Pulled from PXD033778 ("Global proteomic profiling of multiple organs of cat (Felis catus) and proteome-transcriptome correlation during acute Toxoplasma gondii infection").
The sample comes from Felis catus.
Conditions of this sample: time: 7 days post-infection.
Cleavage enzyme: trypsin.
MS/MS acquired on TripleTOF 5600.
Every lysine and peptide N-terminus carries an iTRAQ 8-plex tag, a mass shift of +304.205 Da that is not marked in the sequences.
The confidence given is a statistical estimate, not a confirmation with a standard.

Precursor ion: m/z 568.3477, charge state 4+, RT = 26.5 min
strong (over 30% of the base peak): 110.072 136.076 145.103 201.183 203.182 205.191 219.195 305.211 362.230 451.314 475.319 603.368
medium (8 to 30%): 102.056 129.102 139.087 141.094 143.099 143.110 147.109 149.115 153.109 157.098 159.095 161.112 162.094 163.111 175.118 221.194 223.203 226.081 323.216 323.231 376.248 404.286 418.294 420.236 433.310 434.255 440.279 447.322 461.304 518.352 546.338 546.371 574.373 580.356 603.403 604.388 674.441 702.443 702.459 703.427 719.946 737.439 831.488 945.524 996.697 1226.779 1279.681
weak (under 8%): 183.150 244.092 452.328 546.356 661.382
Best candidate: GLAGVENVTELKK
Probability correct: 99%
Chemical formula: C80[13C]21H176N25[15N]3O29
Precursor mass error: -6.9 ppm
Share of listed intensity explained: 33%
Cleavages seen: 10 of 12
Observed mass: 2269.362 Da
Order not fixed by the main ion series: T9-E10, L11-K12
Annotation:
305.211: tag ion
362.230: b1+
447.322: a2+
451.314: y1+
475.319: b2+
518.352: a3+
546.356: b3+
603.368: b4+
674.441: a5+
702.443: b5+
831.488: b6+
945.524: b7+
996.697: y3+
1226.779: y5+